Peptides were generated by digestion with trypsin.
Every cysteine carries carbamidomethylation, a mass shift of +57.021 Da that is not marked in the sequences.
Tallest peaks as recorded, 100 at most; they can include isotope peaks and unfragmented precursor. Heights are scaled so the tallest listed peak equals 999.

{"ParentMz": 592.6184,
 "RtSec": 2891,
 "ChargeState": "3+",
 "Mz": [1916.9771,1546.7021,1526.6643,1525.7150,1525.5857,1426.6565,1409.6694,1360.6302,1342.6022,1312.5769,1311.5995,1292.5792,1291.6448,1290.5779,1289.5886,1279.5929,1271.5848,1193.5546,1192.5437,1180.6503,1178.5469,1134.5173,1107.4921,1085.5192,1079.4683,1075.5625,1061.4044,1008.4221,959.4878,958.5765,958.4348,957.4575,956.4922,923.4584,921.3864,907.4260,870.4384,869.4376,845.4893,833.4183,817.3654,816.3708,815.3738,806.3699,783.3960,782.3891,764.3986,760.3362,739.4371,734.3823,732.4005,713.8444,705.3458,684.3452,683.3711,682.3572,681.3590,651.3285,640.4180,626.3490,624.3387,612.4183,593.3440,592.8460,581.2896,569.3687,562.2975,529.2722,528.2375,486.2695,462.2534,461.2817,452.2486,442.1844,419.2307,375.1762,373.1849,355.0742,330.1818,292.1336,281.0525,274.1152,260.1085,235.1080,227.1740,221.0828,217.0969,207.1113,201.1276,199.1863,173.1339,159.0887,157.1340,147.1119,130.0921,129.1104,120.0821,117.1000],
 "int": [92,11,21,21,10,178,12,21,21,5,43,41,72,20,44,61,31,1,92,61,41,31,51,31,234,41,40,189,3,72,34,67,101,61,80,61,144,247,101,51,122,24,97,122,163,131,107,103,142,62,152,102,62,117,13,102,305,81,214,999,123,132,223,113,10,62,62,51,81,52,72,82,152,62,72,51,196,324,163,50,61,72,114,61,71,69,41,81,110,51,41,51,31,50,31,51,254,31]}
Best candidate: VCLIGCGFSTGYGSAVK (almost certain)
Mods: only the fixed ones
Formula: C77H122N20O24S2
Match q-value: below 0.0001
Observed mass: 1774.833 Da
Order not shown by the fragments: V1-C2, G5-G7, Y12-V16
Ion assignments:
120.0821 → F immonium
147.1119 → y(1)
260.1085 → b(2)
373.1849 → b(3)
486.2695 → b(4)
624.3387 → y(6)
681.3590 → y(7)
682.3572 → y(7) isotope
760.3362 → b(7)
764.3986 → y(8)-H2O
782.3891 → y(8)
869.4376 → y(9)
870.4384 → y(9) isotope
907.4260 → b(8)
1134.5173 → b(11)-H2O